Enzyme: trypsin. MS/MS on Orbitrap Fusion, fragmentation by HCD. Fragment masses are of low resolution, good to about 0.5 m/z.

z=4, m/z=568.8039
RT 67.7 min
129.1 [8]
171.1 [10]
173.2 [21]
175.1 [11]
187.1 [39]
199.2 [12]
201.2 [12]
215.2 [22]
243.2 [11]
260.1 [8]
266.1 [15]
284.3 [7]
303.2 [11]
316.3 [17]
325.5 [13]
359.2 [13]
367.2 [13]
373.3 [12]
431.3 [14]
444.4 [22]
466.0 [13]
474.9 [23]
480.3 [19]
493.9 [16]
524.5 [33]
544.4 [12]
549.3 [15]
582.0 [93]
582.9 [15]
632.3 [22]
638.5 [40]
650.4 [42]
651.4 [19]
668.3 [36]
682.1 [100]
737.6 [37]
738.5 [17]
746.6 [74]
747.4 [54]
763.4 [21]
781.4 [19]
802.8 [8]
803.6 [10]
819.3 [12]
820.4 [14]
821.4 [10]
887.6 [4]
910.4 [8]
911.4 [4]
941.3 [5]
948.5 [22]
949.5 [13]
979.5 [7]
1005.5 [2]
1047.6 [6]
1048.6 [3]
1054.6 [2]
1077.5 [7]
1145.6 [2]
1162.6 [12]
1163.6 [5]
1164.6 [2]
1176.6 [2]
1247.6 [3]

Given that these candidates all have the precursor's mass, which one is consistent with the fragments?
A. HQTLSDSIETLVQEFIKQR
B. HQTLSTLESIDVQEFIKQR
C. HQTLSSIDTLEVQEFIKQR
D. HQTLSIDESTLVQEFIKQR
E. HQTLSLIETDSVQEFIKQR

Final answer: B, HQTLSTLESIDVQEFIKQR. Matched b and y ion counts: 14 for A, 22 for B, 15 for C, 13 for D and 14 for E.

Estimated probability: 0.99
Annotation:
y11++: 682.1
y9++: 582.0
y12++: 746.6
b6-H2O: 650.4
y10++: 638.5
y12-H2O++: 737.6
b6: 668.3
y8++: 524.5
y7++: 474.9
y7: 948.5
b7-H2O: 763.4
b7: 781.4
b4: 480.3
b5-H2O: 549.3
b2: 266.1
y6: 820.4
y3: 431.3
y7 isotope: 949.5
b3: 367.2
y9: 1162.6
y4: 544.4
y1: 175.1
y2: 303.2
y13++: 802.8
b8: 910.4
b5++: 284.3
b9-H2O: 979.5
y8: 1047.6
y9 isotope: 1163.6
b8 isotope: 911.4
y8 isotope: 1048.6
y9-NH3: 1145.6